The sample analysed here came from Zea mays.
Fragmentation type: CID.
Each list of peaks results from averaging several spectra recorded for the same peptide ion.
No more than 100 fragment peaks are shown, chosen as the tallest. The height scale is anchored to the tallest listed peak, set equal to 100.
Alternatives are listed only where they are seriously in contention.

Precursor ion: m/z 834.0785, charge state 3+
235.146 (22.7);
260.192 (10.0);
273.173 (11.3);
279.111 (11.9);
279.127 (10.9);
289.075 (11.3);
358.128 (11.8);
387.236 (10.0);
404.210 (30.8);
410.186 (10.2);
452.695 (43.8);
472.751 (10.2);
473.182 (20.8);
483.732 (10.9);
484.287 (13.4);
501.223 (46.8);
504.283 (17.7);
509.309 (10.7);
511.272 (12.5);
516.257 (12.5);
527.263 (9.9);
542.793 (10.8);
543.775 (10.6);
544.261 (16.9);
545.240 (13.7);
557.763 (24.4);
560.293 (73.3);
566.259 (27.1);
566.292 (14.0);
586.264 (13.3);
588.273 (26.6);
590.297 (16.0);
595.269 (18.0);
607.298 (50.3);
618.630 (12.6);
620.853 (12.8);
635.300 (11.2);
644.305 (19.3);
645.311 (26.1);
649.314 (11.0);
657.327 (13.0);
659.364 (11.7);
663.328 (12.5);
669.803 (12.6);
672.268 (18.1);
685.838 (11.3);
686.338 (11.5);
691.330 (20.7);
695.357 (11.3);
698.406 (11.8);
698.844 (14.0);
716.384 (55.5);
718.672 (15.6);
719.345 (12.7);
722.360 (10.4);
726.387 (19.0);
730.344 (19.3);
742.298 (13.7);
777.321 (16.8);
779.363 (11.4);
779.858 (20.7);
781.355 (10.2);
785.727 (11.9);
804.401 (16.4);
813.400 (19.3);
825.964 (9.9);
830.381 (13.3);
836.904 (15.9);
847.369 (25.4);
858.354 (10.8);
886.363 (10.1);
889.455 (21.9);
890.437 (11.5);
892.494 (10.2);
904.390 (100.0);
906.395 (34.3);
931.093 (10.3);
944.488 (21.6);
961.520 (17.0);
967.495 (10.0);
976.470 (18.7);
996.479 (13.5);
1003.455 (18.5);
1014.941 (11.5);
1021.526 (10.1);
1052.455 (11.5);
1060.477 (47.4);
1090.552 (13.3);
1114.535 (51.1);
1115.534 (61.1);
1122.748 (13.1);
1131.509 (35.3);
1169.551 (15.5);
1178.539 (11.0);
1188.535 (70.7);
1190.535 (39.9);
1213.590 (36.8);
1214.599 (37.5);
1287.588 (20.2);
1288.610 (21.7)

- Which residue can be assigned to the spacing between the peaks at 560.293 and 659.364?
  The gap equals 99.071 and corresponds to valine (V), which has a residue mass of 99.068.

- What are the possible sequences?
  MPPVYC(cam)VGPLVVGAGDGDGVGVGEAK, probability 0.99

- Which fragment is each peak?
  - y4, 404.210
- y6, 560.293
- y7, 659.364
- y8, 716.384
- y11, 1003.455
- y12, 1060.477
- y13, 1131.509
- y13^2, 566.259
- y14, 1188.535
- y15, 1287.588
- y15^2, 644.305
- b5, 588.273
- b7, 847.369
- b8, 904.390
- b10, 1114.535
- b11, 1213.590
- y9-H2O, 813.400
- y14-NH3^2, 586.264
- y15-H2O^2, 635.300
- b10 iso1, 1115.534
- b11 iso1, 1214.599
- y15 iso1, 1288.610

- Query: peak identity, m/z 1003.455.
  m/z 1003.455, ion y11, the last 11 residues (DGDGVGVGEAK), charge 1+.

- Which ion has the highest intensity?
  Peak m/z 904.390 -> b8: the first 8 residues (MPPVYCVG), charge 1+.

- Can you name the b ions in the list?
  b5, b7, b8, b10 and b11.